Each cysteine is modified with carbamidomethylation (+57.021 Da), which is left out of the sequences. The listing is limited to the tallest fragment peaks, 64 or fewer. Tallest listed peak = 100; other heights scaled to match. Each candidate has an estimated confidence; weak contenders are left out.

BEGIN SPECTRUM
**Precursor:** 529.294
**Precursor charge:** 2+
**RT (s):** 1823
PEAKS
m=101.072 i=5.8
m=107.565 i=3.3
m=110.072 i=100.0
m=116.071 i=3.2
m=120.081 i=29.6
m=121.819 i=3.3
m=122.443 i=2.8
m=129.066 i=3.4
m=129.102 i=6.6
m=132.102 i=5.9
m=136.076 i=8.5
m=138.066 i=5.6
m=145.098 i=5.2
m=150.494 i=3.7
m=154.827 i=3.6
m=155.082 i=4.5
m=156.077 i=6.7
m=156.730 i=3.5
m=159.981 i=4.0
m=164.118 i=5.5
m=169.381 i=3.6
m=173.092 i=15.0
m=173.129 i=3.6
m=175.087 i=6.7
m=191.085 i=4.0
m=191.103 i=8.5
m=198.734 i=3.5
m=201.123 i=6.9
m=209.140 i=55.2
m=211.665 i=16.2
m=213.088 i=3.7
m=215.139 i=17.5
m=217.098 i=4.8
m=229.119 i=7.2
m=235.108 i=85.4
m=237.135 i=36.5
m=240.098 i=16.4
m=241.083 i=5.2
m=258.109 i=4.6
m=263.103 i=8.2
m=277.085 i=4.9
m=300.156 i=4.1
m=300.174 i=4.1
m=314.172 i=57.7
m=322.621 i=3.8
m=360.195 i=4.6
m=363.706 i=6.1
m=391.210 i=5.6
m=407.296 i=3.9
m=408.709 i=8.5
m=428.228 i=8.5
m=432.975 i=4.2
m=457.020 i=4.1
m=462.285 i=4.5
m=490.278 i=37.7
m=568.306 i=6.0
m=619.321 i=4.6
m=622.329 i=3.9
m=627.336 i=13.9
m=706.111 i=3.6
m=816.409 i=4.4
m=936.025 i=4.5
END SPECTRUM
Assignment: HVGPVHVEAL
Match confidence: high, 98%
Calculated mass: 1056.5716 Da | Bonds covered: 7 of 9 | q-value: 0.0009 | Order not shown by the fragments: H1-V2, G3-P4
Fragment matches:
110.072 imm H
314.172 b6++
209.140 a2+
490.278 b5+
237.135 b2+
627.336 b6+
428.228 b8++
229.119 internal-VE
201.123 internal-VE-CO
363.706 b7++
568.306 y5+
132.102 y1+
391.210 b4+
462.285 a5+
155.082 internal-GP
300.156 internal-VEA

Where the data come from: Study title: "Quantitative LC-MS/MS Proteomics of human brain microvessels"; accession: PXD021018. This one is from Homo sapiens. Sample conditions: material: brain microvessels; extract: tryptic peptides (FASP). Digested with trypsin. Tandem mass spectra were obtained on Q Exactive HF by means of HCD fragmentation.